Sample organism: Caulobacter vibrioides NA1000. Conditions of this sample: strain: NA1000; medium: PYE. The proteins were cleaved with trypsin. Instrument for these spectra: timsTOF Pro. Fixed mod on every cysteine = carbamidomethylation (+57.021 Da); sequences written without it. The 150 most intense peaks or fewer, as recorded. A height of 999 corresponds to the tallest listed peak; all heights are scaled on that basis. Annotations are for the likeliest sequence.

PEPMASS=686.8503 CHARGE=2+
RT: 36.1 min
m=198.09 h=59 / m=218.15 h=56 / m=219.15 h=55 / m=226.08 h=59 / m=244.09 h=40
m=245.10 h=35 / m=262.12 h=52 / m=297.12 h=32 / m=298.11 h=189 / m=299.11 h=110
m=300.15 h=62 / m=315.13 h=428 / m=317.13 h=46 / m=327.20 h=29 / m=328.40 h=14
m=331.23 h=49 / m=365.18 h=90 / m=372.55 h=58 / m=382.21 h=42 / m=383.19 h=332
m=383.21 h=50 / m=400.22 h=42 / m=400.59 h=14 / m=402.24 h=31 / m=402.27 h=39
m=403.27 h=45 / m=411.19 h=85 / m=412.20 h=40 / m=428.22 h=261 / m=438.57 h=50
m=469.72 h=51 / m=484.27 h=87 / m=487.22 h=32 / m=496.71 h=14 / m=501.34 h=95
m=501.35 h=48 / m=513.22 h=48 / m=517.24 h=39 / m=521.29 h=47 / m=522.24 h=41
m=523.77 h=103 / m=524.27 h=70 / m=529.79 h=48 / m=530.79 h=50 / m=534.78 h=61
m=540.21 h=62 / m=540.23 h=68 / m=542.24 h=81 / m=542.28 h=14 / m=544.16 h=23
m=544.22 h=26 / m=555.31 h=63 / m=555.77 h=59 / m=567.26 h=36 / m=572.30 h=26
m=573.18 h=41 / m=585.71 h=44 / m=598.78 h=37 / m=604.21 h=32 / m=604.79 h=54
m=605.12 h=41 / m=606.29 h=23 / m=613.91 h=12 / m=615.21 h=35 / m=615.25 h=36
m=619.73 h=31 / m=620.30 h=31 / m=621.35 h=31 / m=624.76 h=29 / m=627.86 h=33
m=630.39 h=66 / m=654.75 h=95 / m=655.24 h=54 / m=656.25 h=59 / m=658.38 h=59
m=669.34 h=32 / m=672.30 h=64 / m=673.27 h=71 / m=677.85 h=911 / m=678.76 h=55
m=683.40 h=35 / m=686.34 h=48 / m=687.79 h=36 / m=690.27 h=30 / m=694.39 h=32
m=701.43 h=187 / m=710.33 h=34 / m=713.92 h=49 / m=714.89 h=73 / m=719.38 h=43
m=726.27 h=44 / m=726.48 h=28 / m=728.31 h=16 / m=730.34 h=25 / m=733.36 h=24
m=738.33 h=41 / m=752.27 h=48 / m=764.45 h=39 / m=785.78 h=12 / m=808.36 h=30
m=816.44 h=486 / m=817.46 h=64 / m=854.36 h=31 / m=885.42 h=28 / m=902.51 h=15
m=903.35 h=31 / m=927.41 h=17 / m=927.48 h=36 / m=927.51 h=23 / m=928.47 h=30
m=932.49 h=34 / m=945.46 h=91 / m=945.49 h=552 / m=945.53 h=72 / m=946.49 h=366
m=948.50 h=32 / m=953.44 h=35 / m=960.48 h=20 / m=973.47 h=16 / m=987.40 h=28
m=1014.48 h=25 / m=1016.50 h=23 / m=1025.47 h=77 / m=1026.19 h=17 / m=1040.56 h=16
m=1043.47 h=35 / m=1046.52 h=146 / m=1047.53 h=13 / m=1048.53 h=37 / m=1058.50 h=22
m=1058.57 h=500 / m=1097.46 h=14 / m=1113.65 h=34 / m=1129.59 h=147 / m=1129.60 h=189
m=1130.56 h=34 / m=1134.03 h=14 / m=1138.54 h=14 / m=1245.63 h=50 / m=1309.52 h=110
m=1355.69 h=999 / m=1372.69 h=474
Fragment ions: 218.15 [y2] | 331.23 [y3] | 402.27 [y4] | 501.34 [y5] | 630.39 [y6] | 701.43 [y7] | 816.44 [y8] | 945.49 [y9] | 1058.57 [y10] | 529.79 [y10 2+] | 1129.60 [y11] | 244.09 [b2] | 315.13 [b3] | 428.22 [b4] | 683.40 [y7-H2O] | 400.22 [y8-NH3 2+] | 927.48 [y9-H2O] | 928.47 [y9-NH3] | 1040.56 [y10-H2O] | 521.29 [y10-NH3 2+] | 226.08 [b2-H2O] | 297.12 [b3-H2O] | 298.11 [b3-NH3] | 411.19 [b4-NH3] | 540.23 [b5-NH3] | 854.36 [b8-H2O] | 1138.54 [b11-NH3] | 677.85 [prec-H2O 2+] | 1372.69 [prec] | 300.15 [internal DAI] | 946.49 [y9 13C]
Putative peptide: QDAIEDAEVALAK (99%)
Modifications: none | Matched intensity: 47% | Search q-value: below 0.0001 | Source protein: histidine kinase (CCNA_02587, A0A0H3CAX2) | Order not shown by the fragments: Q1-D2, A12-K13